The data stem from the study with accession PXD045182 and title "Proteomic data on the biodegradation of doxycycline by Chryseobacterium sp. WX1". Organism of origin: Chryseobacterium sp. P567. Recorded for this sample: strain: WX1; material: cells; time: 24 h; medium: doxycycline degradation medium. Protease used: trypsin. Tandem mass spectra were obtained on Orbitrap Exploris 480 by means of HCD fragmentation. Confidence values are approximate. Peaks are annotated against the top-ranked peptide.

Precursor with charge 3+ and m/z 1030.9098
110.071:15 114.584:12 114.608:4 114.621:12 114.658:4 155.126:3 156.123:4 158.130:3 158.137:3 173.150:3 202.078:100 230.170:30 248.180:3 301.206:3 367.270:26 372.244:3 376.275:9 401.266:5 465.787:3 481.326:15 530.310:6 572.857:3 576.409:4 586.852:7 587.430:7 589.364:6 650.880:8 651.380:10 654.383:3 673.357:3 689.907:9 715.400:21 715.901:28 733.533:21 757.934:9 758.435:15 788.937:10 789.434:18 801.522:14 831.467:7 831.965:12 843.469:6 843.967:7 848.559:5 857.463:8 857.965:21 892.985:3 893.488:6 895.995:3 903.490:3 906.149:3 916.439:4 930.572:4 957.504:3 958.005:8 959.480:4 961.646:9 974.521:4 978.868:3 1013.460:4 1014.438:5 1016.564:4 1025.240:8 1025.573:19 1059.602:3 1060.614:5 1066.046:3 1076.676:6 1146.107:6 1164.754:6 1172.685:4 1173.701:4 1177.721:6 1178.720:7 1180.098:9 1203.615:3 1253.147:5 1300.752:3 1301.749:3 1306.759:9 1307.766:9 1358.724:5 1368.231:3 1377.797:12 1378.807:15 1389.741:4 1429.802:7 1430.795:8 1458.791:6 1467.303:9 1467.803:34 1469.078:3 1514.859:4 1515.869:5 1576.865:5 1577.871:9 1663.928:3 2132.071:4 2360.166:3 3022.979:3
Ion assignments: immonium H = 110.071; tag ion = 230.170; y2++ = 367.270; y1 = 376.275; b3++ = 401.266; b4++ = 465.787; y4++ = 481.326; b5++ = 530.310; b6++ = 586.852; b1 = 587.430; y6++ = 589.364; b7++ = 650.880; b7++ M+1 = 651.380; b8++ = 715.400; b8++ M+1 = 715.901; y2 = 733.533; y9++ = 757.934; y9++ M+1 = 758.435; b9++ = 788.937; b9++ M+1 = 789.434; b3 = 801.522; y10++ = 831.467; y10++ M+1 = 831.965; y3 = 848.559; b10++ = 857.463; b11++ = 892.985; b11++ M+1 = 893.488; y11++ = 895.995; b4 = 930.572; b12++ = 957.504; y4 = 961.646; y13++ = 1016.564; precursor-NH3+++ = 1025.240; precursor-NH3+++ M+1 = 1025.573; b5 = 1059.602; y5 = 1076.676; b6 = 1172.685; y6 = 1177.721; y6 M+1 = 1178.720; b7 = 1300.752; b7 M+1 = 1301.749; y7 = 1306.759; y7 M+1 = 1307.766; y8 = 1377.797; y8 M+1 = 1378.807; b8 = 1429.802; b8 M+1 = 1430.795; y9 = 1514.859; y9 M+1 = 1515.869; b9 = 1576.865; b9 M+1 = 1577.871
Top candidate: (tmt)-K(tmt)VDEEIQEFHAETDLDK(tmt)K(tmt) - very strong
Modifications: a TMT 6/10/11-plex tag on the N-terminus, a TMT 6/10/11-plex tag on K1, a TMT 6/10/11-plex tag on K17 and a TMT 6/10/11-plex tag on K18
Formula: C126[13C]16H228N28[15N]4O43
Calculated mass: 3089.7056 Da
Intensity explained: 57%
Cleavages seen: 16 of 17
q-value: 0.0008
Order taken from the database: V2-D3